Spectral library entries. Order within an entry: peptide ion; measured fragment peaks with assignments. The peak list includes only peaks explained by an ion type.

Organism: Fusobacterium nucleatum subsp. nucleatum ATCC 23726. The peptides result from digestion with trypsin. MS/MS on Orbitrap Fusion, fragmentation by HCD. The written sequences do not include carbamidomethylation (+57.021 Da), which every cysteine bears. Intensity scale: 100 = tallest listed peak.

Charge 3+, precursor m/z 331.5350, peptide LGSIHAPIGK
110.072 100 H immonium
117.067 2 int. GS-CO
129.103 56 y1-H2O
130.087 36 y1-NH3
141.103 16 int. AP-CO
143.119 4 a2
145.062 2 int. GS
147.114 19 y1
169.098 9 int. AP
171.114 4 b2
181.110 19 int. HA-CO
183.150 37 int. PI-CO
186.125 21 y2-H2O
187.109 10 y2-NH3
204.136 67 y2
207.641 2 y4++
209.105 43 int. HA
211.145 5 int. PI
223.157 5 int. IH-CO
240.136 4 b3-H2O
251.152 9 int. IH
258.147 3 b3
268.168 6 int. PIG
311.690 7 y6++
317.221 11 y3
320.174 5 int. SIH-H2O
322.190 6 int. IHA
338.185 6 int. SIH
339.205 3 int. APIG
395.206 13 int. GSIH
396.264 2 y4-H2O
409.223 2 int. SIHA
414.274 25 y4
419.243 2 int. IHAP
485.312 7 y5
Est. probability: 99%

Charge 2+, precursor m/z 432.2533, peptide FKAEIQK
101.071 6 Q immonium
102.055 9 E immonium
120.081 35 F immonium
129.103 100 y1-H2O
130.087 20 y1-NH3
147.113 30 y1
257.162 9 y2-H2O
258.146 17 y2-NH3
275.172 9 y2
276.172 4 b2
314.172 6 int. AEI
350.206 3 y6-NH3++
358.720 2 y6++
388.256 8 y3
442.267 3 int. KAEI
476.251 2 b4
517.299 4 y4
588.336 19 y5
716.431 5 y6
Est. probability: 99%

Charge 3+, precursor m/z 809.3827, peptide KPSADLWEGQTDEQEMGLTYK
159.092 73 W immonium
185.092 13 int. PS
186.088 31 int. GQ
197.129 33 int. LT-H2O
215.139 12 int. LT
217.082 22 int. TD
226.155 18 b2
240.098 16 int. EQ-H2O
245.077 15 int. DE
254.151 11 int. GLT-H2O
258.109 17 int. EQ
272.161 13 int. GLT
302.152 12 int. MGL
310.177 53 y2
316.130 13 int. WE
371.157 38 int. PSAD
411.225 73 y3
484.242 29 int. PSADL
499.253 24 b5
524.310 22 y4
581.331 79 y5
584.342 12 a6
612.337 91 b6
670.321 14 int. PSADLW
712.372 74 y6
770.421 13 a7
780.400 11 b7-H2O
798.414 100 b7
823.403 16 y7-H2O
841.414 61 y7
927.459 63 b8
952.448 30 y8-NH3
969.473 36 y8
984.479 25 b9
1080.504 20 y9-H2O
1098.515 34 y9
1112.539 28 b10
1213.547 39 y10
1314.589 34 y11
Est. probability: 90%